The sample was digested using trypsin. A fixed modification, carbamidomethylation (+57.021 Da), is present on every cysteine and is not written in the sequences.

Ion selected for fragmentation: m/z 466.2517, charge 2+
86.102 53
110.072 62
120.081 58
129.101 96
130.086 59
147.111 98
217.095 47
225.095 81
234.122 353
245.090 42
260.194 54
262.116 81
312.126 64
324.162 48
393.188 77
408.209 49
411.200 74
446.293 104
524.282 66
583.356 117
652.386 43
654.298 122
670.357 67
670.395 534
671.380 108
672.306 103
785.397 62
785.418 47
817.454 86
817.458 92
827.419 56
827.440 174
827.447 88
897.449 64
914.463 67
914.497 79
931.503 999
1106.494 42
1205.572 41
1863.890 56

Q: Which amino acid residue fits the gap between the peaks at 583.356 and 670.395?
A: Measured gap 87.039 versus residue mass 87.032: a match to serine (S).

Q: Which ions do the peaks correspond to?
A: 147.111 (y1); 260.194 (y2); 446.293 (y4); 583.356 (y5); 670.395 (y6); 817.458 (y7); 262.116 (b2); 672.306 (b6); 785.397 (b7); 129.101 (y1-H2O); 130.086 (y1-NH3); 652.386 (y6-H2O); 245.090 (b2-NH3); 654.298 (b6-H2O); 234.122 (a2); 225.095 (internal-SH); 312.126 (internal-SHS); 324.162 (internal-HSV); 411.200 (internal-SHSV); 110.072 (imm(H)); 120.081 (imm(F))

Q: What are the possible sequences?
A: NFSHSVIK (confident)

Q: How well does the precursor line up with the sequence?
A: We calculate m/z 466.2534, so the error is -3.7 ppm.